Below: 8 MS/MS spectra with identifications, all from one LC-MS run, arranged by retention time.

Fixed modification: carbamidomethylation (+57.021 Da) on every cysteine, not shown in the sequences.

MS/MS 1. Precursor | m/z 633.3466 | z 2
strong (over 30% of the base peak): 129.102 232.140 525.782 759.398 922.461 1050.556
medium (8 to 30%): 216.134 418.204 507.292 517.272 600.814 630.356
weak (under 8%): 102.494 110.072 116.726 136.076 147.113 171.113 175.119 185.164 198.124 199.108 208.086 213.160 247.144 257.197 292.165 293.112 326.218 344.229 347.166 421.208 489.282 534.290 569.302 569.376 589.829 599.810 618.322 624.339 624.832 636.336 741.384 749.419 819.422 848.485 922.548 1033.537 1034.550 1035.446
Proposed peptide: SKKYEIVADGR 0.99
Calculated monoisotopic mass: 1264.6776 Da; Matched intensity: 75%; Organism: Homo sapiens
Identified fragments: 175.119 is y1 | 232.140 is y2 | 347.166 is y3 | 418.204 is y4 | 517.272 is y5 | 630.356 is y6 | 759.398 is y7 | 922.461 is y8 | 1050.556 is y9 | 525.782 is y9++ | 589.829 is y10++ | 216.134 is b2 | 344.229 is b3 | 507.292 is b4 | 636.336 is b5 | 749.419 is b6 | 848.485 is b7 | 1034.550 is b9 | 741.384 is y7-H2O | 1033.537 is y9-NH3 | 198.124 is b2-H2O | 199.108 is b2-NH3 | 326.218 is b3-H2O | 489.282 is b4-H2O | 618.322 is b5-H2O | 624.339 is parent-H2O++ | 624.832 is parent-NH3++ | 171.113 is int VA | 185.164 is int IV-CO | 213.160 is int IV | 257.197 is int KK | 292.165 is int KY | 293.112 is int YE | 421.208 is int KYE | 534.290 is int KYEI | 136.076 is Y immonium

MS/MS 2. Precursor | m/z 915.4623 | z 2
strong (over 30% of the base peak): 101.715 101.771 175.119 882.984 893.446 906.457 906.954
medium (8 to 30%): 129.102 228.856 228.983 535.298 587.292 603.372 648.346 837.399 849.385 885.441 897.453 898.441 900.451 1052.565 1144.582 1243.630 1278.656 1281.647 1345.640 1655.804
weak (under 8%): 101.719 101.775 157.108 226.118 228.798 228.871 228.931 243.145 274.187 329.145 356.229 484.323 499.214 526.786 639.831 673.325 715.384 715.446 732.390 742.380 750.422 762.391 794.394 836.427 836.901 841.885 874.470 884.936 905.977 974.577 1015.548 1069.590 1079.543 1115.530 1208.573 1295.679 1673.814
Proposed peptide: ASSTSTPEPTRKPWER 0.90
Calculated monoisotopic mass: 1828.9068 Da; Matched intensity: 42%; Organism: Homo sapiens
Identified fragments: 175.119 is y1 | 587.292 is y4 | 715.384 is y5 | 1069.590 is y8 | 535.298 is y8++ | 1295.679 is y10 | 648.346 is y10++ | 742.380 is y12++ | 836.427 is y14++ | 1115.530 is b11 | 1243.630 is b12 | 1655.804 is b15 | 157.108 is y1-H2O | 1052.565 is y8-NH3 | 526.786 is y8-NH3++ | 1278.656 is y10-NH3 | 639.831 is y10-NH3++ | 329.145 is b4-H2O | 906.457 is parent-H2O++ | 906.954 is parent-NH3++

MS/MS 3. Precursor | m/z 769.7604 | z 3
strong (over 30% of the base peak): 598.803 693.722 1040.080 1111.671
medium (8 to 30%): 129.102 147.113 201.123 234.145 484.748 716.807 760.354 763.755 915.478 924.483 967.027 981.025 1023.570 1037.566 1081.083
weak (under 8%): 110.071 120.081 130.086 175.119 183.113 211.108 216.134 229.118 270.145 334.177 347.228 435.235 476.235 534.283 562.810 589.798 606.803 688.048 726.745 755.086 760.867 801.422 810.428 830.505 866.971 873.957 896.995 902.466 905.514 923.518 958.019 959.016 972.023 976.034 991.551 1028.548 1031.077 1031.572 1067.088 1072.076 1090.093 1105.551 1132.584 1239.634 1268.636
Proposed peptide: EVPATPSSRRDPIAPTATLLSK 0.90
Calculated monoisotopic mass: 2306.2594 Da; Matched intensity: 73%; Organism: Homo sapiens
Identified fragments: 147.113 is y1 | 234.145 is y2 | 347.228 is y3 | 830.505 is y8 | 1111.671 is y11 | 905.514 is y17++ | 991.551 is y19++ | 1040.080 is y20++ | 693.722 is y20+++ | 726.745 is y21+++ | 229.118 is b2 | 598.803 is b11++ | 873.957 is b17++ | 924.483 is b18++ | 981.025 is b19++ | 1037.566 is b20++ | 1081.083 is b21++ | 129.102 is y1-H2O | 130.086 is y1-NH3 | 216.134 is y2-H2O | 896.995 is y17-NH3++ | 1031.077 is y20-H2O++ | 1031.572 is y20-NH3++ | 211.108 is b2-H2O | 589.798 is b11-H2O++ | 915.478 is b18-H2O++ | 972.023 is b19-H2O++ | 1072.076 is b21-H2O++ | 201.123 is a2 | 763.755 is parent-H2O+++ | 270.145 is int PAT

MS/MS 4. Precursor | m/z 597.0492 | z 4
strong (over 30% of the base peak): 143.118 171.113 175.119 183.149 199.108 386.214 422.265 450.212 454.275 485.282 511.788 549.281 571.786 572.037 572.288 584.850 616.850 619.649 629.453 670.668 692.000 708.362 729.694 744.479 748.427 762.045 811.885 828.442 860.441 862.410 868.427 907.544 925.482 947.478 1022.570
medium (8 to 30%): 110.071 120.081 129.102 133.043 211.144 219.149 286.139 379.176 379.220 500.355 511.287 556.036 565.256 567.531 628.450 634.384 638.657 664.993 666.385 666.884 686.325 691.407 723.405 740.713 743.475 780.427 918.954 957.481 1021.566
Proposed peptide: TPLCGHCNNVIRGPFLVAM[Oxidation]GR 0.99
Calculated monoisotopic mass: 2384.1664 Da; Matched intensity: 57%; Organism: Homo sapiens
Identified fragments: 175.119 is y1 | 379.176 is y3 | 450.212 is y4 | 549.281 is y5 | 616.850 is y11++ | 666.385 is y12++ | 723.405 is y13++ | 780.427 is y14++ | 860.441 is y15++ | 619.649 is y16+++ | 957.481 is y17++ | 638.657 is y17+++ | 692.000 is y18+++ | 729.694 is y19+++ | 762.045 is y20+++ | 571.786 is y20++++ | 199.108 is b2 | 862.410 is b15++ | 918.954 is b16++ | 386.214 is y4-CH4SO | 485.282 is y5-CH4SO | 584.850 is y11-CH4SO++ | 634.384 is y12-CH4SO++ | 691.407 is y13-CH4SO++ | 748.427 is y14-CH4SO++ | 828.442 is y15-CH4SO++ | 925.482 is y17-CH4SO++ | 171.113 is a2 | 565.256 is int PLCGH | 110.071 is H immonium | 120.081 is F immonium | 133.043 is C(cam) immonium | 572.037 is y20++++ isotope | 572.288 is y20++++ 2nd isotope | 666.884 is y12++ isotope

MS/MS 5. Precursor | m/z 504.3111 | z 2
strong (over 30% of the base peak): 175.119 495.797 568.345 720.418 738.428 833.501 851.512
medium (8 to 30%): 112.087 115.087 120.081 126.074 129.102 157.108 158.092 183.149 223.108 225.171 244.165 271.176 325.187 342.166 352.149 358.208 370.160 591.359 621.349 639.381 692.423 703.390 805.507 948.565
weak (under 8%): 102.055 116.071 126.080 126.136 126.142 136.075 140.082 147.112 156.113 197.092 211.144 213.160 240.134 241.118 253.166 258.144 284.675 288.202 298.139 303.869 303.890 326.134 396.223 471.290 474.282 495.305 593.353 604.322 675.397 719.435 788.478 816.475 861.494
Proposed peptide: RLFGFVLR 0.99
Calculated monoisotopic mass: 1006.6076 Da; Matched intensity: 63%; Organism: Homo sapiens
Identified fragments: 175.119 is y1 | 288.202 is y2 | 591.359 is y5 | 738.428 is y6 | 851.512 is y7 | 474.282 is b4 | 621.349 is b5 | 720.418 is b6 | 833.501 is b7 | 157.108 is y1-H2O | 158.092 is y1-NH3 | 271.176 is y2-NH3 | 253.166 is b2-NH3 | 604.322 is b5-NH3 | 703.390 is b6-NH3 | 816.475 is b7-NH3 | 593.353 is a5 | 692.423 is a6 | 805.507 is a7 | 495.305 is parent-H2O++ | 495.797 is parent-NH3++ | 213.160 is int VL | 112.087 is R-NH3 immonium | 120.081 is F immonium

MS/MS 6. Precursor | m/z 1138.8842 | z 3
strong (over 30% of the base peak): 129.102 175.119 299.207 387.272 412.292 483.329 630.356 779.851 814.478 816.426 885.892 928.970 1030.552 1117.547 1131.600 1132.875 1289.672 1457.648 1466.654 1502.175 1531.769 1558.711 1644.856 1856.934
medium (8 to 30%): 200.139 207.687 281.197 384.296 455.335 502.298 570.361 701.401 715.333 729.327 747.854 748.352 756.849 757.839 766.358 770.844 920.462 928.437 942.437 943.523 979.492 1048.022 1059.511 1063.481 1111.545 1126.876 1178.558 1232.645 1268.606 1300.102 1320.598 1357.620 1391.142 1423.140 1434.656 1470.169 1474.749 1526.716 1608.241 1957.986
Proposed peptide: KAVLASMDNENM[Oxidation]HTPDIGGQGTTSEAIQDVIR 0.99
Calculated monoisotopic mass: 3413.6191 Da; Matched intensity: 87%; Organism: Homo sapiens
Identified fragments: 175.119 is y1 | 387.272 is y3 | 502.298 is y4 | 630.356 is y5 | 814.478 is y7 | 943.523 is y8 | 1030.552 is y9 | 1131.600 is y10 | 1232.645 is y11 | 1289.672 is y12 | 1474.749 is y14 | 1531.769 is y15 | 1644.856 is y16 | 1856.934 is y18 | 928.970 is y18++ | 1957.986 is y19 | 979.492 is y19++ | 1048.022 is y20++ | 1178.558 is y22++ | 1300.102 is y24++ | 1357.620 is y25++ | 1423.140 is y26++ | 1466.654 is y27++ | 1502.175 is y28++ | 1608.241 is y30++ | 200.139 is b2 | 299.207 is b3 | 412.292 is b4 | 483.329 is b5 | 570.361 is b6 | 701.401 is b7 | 816.426 is b8 | 1059.511 is b10 | 1320.598 is b12 | 1457.648 is b13 | 729.327 is b13++ | 1558.711 is b14 | 779.851 is b14++ | 885.892 is b16++ | 942.437 is b17++ | 1063.481 is b20++ | 920.462 is y18-NH3++ | 1391.142 is y26-CH4SO++ | 1434.656 is y27-CH4SO++ | 1470.169 is y28-CH4SO++ | 281.197 is b3-H2O | 770.844 is b14-H2O++ | 384.296 is a4 | 455.335 is a5 | 1117.547 is parent-CH4SO+++ | 1132.875 is parent-H2O+++

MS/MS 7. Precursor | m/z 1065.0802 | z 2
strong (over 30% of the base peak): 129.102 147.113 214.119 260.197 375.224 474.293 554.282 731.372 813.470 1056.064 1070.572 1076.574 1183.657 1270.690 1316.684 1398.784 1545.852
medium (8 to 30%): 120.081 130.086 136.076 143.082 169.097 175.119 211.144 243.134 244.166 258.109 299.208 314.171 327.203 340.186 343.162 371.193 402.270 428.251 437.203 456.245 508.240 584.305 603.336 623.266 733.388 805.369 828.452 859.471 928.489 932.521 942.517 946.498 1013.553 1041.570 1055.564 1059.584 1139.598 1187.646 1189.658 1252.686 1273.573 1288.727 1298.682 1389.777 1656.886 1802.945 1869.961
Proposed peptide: AAALEQFKSLGAEPLEVDLK 0.99
Calculated monoisotopic mass: 2128.1416 Da; Matched intensity: 81%; Organism: Homo sapiens
Identified fragments: 147.113 is y1 | 260.197 is y2 | 375.224 is y3 | 474.293 is y4 | 603.336 is y5 | 813.470 is y7 | 942.517 is y8 | 1013.553 is y9 | 1070.572 is y10 | 1183.657 is y11 | 1270.690 is y12 | 1398.784 is y13 | 1545.852 is y14 | 1802.945 is y16 | 143.082 is b2 | 214.119 is b3 | 327.203 is b4 | 456.245 is b5 | 584.305 is b6 | 731.372 is b7 | 859.471 is b8 | 946.498 is b9 | 1059.584 is b10 | 1187.646 is b12 | 1316.684 is b13 | 1869.961 is b18 | 129.102 is y1-H2O | 130.086 is y1-NH3 | 1252.686 is y12-H2O | 1656.886 is y15-NH3 | 828.452 is y15-H2O++ | 928.489 is b9-H2O | 1041.570 is b10-H2O | 1298.682 is b13-H2O | 299.208 is a4 | 428.251 is a5 | 1056.064 is parent-H2O++ | 211.144 is int PL | 243.134 is int LE | 258.109 is int EQ | 314.171 is int ALE | 340.186 is int EPL | 371.193 is int LEQ | 554.282 is int PLEVD | 120.081 is F immonium

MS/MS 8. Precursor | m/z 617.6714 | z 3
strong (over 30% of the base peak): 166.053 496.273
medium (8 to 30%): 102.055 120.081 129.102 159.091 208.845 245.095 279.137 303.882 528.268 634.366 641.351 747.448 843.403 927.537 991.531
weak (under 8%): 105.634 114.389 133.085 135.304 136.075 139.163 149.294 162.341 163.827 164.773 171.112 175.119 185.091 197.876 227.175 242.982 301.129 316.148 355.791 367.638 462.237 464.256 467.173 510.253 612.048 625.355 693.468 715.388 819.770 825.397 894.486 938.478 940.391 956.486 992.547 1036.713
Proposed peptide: WNYALLVPM[Oxidation]LGLAAFR 0.90
Calculated monoisotopic mass: 1849.9913 Da; Matched intensity: 35%; Organism: Homo sapiens
Identified fragments: 175.119 is y1 | 464.256 is y4 | 634.366 is y6 | 747.448 is y7 | 894.486 is y8 | 991.531 is y9 | 496.273 is y9++ | 301.129 is b2 | 927.537 is y9-CH4SO | 462.237 is int NYAL | 120.081 is F immonium | 136.075 is Y immonium | 159.091 is W immonium

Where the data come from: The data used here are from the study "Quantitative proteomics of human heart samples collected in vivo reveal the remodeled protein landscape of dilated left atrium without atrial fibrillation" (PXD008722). Sample source (organism): Homo sapiens. The enzyme used for digestion was trypsin. Measured on Q Exactive (HCD).